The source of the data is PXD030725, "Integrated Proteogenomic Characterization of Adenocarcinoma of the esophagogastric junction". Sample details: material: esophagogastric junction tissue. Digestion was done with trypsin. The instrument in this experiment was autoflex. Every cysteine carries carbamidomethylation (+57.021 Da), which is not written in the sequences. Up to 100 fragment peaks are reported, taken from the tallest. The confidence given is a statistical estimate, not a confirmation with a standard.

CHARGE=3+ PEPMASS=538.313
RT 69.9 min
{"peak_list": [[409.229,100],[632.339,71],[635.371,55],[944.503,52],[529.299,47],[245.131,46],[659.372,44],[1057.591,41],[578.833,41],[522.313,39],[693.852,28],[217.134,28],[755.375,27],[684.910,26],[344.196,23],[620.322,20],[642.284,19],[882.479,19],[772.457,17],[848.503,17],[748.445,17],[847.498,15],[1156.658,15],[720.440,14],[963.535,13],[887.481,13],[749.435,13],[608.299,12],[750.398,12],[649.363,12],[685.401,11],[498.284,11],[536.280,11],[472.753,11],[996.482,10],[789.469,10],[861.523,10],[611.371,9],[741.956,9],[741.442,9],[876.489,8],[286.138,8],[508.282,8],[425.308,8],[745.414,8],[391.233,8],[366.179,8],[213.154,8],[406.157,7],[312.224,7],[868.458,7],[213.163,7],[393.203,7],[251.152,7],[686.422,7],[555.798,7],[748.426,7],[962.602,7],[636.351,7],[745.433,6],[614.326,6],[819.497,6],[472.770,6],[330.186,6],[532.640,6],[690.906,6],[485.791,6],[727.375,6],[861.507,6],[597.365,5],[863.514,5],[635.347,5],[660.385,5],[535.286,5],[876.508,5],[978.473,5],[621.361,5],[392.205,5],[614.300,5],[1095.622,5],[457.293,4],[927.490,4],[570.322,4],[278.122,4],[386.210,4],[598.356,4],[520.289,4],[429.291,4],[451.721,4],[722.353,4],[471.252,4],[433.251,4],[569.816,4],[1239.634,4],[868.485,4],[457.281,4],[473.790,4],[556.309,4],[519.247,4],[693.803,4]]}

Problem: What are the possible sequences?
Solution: MLVLVLGDLHIPHR
Reliability: 0.99
Other candidates: none close

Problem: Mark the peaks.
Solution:
a_2 217.134
b_2 245.131
int. LH 251.152
int. LGD 286.138
y_5++ 330.186
b_3 344.196
int. DLH 366.179
y_3-NH3 392.205
y_3 409.229
int. LVLV 425.308
a_4 429.291
b_4 457.281
y_8++ 472.753
y_9-H2O++ 520.289
y_4 522.313
y_9++ 529.299
parent-NH3+++ 532.640
y_10-NH3++ 570.322
y_10++ 578.833
y_11++ 635.371
y_5 659.372
y_12++ 684.910
y_13++ 741.442
y_6 772.457
y_7 887.481
y_8-NH3 927.490
y_8 944.503
y_9 1057.591
y_10 1156.658